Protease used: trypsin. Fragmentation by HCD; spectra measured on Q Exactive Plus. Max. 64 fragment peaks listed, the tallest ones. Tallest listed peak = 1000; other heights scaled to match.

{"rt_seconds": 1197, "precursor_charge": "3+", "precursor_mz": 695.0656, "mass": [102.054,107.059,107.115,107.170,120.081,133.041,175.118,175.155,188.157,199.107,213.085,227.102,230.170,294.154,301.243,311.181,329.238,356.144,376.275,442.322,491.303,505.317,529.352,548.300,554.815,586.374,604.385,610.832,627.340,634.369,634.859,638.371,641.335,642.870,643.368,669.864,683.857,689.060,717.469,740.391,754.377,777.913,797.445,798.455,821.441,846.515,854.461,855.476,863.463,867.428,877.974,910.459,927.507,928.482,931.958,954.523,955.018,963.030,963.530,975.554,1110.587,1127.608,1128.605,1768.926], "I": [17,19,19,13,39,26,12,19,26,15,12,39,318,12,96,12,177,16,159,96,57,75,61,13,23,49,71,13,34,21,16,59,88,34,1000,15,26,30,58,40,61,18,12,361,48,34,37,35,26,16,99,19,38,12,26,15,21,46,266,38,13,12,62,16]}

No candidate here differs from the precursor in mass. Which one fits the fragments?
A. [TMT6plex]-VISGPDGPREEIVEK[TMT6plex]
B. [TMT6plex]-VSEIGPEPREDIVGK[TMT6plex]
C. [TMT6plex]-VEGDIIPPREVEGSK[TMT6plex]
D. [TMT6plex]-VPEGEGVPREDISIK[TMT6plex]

Select A ([TMT6plex]-VISGPDGPREEIVEK[TMT6plex]).

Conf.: almost certain
Interpreted peaks:
y1 376.275
y2 505.317
y3 604.385
y4 717.469
y5 846.515
y6 975.554
y9 2+ 643.368
y12 2+ 777.913
y13 2+ 821.441
y14 2+ 877.974
b1 329.238
b2 442.322
b3 529.352
b4 586.374
b6 798.455
b7 855.476
b9 2+ 554.815
b11 2+ 683.857
b14 2+ 854.461
y9-H2O 2+ 634.369
y9-NH3 2+ 634.859
b10-NH3 2+ 610.832
a1 301.243
parent-H2O 3+ 689.060
int PD 213.085
int GPR 311.181
immonium E 102.054
cleaved tag 230.170